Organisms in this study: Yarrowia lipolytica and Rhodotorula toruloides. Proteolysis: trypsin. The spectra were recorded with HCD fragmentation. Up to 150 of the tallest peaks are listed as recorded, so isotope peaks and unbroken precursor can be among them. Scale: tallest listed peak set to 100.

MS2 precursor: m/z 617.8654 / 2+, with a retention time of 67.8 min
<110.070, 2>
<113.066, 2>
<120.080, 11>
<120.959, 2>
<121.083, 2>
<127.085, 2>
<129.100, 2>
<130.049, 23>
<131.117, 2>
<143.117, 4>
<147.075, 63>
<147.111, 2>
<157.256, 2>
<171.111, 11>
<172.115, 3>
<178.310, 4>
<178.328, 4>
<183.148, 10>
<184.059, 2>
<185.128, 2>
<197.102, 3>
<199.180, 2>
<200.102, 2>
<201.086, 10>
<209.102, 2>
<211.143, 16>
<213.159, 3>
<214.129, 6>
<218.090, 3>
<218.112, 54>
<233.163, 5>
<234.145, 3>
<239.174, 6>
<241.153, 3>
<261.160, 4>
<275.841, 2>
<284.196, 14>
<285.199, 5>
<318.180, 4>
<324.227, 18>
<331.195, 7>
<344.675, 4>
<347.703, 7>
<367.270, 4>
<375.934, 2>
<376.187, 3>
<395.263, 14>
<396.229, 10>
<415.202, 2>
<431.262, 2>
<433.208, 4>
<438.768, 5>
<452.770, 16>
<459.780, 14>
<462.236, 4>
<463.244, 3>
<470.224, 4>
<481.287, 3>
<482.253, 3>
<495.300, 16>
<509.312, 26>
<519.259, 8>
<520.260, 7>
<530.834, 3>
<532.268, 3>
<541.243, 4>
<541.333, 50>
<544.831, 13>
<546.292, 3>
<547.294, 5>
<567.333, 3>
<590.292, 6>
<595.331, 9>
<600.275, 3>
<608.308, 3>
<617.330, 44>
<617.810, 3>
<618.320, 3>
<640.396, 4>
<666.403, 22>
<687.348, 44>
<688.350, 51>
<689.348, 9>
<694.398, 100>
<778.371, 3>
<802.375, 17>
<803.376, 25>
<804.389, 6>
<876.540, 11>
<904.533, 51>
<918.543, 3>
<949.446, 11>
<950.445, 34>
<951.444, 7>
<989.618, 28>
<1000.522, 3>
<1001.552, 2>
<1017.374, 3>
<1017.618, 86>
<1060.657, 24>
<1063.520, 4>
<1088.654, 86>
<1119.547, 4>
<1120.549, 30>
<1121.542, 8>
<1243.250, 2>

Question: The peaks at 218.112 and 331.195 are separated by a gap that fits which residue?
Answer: The separation is 113.083, consistent with leucine or isoleucine (L/I) at residue mass 113.084.

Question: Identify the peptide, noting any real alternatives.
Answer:
1. GRPGNLVPLLAQ	confident

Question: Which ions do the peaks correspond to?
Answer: b7 694.398, b11 1088.654, b10 1017.618, y1 147.075, y2 218.112, b9 904.533, y5 541.333, a10 989.618, b10^2+ 509.312, a11 1060.657, y1-NH3 130.049, a7 666.403, internal-PLL 324.227, b9^2+ 452.770, internal-PL 211.143, internal-PLLA 395.263, b11^2+ 544.831, a9 876.540, y2-NH3 201.086, internal-PL-CO 183.148, b8^2+ 396.229, b6 595.331, y3 331.195, b7^2+ 347.703, b2 214.129, y6 640.396, b2-NH3 197.102, a6 567.333, internal-LV 213.159, internal-LA 185.128, y2-H2O 200.102

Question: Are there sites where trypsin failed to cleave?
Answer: Count: 0.

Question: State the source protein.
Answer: MICOS complex subunit MIC60 (Rt10032_c29g6867, A0A511KR48, Rhodotorula toruloides), residues 441 to 452; the same sequence is also encoded elsewhere (other genes: 3).